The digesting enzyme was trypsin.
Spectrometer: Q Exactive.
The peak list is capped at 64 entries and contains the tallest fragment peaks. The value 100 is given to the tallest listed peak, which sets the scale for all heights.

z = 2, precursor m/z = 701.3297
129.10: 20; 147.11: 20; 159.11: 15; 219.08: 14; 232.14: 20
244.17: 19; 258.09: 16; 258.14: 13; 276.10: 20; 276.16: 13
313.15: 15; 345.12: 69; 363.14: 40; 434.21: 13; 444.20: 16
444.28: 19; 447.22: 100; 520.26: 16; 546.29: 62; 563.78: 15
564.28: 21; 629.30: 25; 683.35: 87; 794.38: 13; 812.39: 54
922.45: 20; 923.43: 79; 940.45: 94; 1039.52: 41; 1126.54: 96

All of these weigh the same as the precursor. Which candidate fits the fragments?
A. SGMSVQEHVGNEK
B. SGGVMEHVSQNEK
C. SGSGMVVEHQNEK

A = SGMSVQEHVGNEK.

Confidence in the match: almost certain
Peak identities:
ion	m/z
y1+	147.11
y2+	276.16
y4+	447.22
y5+	546.29
y6+	683.35
y7+	812.39
y8+	940.45
y9+	1039.52
y9++	520.26
y10+	1126.54
y10++	563.78
y11++	629.30
b3+	276.10
b4+	363.14
y1-H2O+	129.10
y2-H2O+	258.14
y7-H2O+	794.38
y8-H2O+	922.45
y8-NH3+	923.43
b3-H2O+	258.09
b4-H2O+	345.12
internal-MS	219.08